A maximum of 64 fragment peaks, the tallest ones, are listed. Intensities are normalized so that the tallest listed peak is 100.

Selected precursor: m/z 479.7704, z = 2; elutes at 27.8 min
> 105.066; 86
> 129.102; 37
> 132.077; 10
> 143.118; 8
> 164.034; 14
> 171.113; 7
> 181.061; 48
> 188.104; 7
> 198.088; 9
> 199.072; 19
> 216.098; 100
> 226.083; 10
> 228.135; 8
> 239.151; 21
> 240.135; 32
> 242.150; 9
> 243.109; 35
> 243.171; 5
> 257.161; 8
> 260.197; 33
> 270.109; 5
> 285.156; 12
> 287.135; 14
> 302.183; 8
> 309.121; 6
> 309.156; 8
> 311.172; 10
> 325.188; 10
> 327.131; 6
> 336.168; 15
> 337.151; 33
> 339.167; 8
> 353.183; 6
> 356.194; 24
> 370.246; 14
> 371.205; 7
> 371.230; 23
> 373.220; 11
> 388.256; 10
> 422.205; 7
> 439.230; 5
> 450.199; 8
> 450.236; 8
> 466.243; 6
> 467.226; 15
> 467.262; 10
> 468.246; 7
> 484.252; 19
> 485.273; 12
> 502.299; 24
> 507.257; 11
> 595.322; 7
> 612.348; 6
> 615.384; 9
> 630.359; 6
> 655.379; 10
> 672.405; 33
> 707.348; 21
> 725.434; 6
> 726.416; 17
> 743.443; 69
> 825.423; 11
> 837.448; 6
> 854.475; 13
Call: SQAGLNQKL
Conf.: very high
Modifications: none; Chemical formula: C40H71N13O14; Calculated monoisotopic mass: 957.5243 Da; Error: +2.0 ppm; Source protein: Mediator of RNA polymerase II transcription subunit 10 (MED10, Q9BTT4); Protein's organism: Homo sapiens; Neutral mass: 957.526 Da; Order not shown by the fragments: S1-Q2, K8-L9
Annotated peaks:
- b2, 216.098
- y7, 743.443
- y6, 672.405
- y2, 260.197
- y4, 502.299
- LNQ internal, 356.194
- y3-NH3, 371.230
- b2-NH3, 199.072
- y7-NH3, 726.416
- b3, 287.135
- y3-H2O, 370.246
- y8-NH3, 854.475
- GLN internal, 285.156
- y4-NH3, 485.273
- y6-NH3, 655.379
- y3, 388.256
- b2-H2O, 198.088
- y5, 615.384
- AGL internal, 242.150
- NQK internal, 371.205
- a2, 188.104
- b4-NH3, 327.131
- b5-H2O, 439.230
- y2-NH3, 243.171
- b3-NH3, 270.109

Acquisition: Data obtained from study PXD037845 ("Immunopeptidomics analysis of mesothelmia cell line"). The sample material stems from Homo sapiens. No protease step here; the peptides were measured undigested. Note that the instrument was Orbitrap Fusion.